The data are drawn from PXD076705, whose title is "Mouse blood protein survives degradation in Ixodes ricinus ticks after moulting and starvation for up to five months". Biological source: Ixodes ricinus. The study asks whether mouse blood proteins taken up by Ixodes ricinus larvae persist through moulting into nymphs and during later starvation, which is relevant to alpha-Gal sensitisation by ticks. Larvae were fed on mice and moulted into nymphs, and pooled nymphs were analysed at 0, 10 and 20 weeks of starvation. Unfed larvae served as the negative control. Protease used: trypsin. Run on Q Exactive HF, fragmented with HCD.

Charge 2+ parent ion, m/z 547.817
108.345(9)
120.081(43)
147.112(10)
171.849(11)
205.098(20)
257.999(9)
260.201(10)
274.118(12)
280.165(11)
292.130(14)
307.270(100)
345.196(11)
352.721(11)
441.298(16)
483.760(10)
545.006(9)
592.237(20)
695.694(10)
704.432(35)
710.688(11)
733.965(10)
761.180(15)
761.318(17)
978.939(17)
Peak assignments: 147.112 (y1) | 260.201 (y2) | 704.432 (y6) | 352.721 (y6++) | 205.098 (b2) | 292.130 (b3) | 274.118 (b3-H2O) | 120.081 (imm(F))
Possible identities: {"FGSVPTVFLK": "99%"}
Chemical formula: C54H83N11O13 | Backbone bonds with an ion: 5 of 9 | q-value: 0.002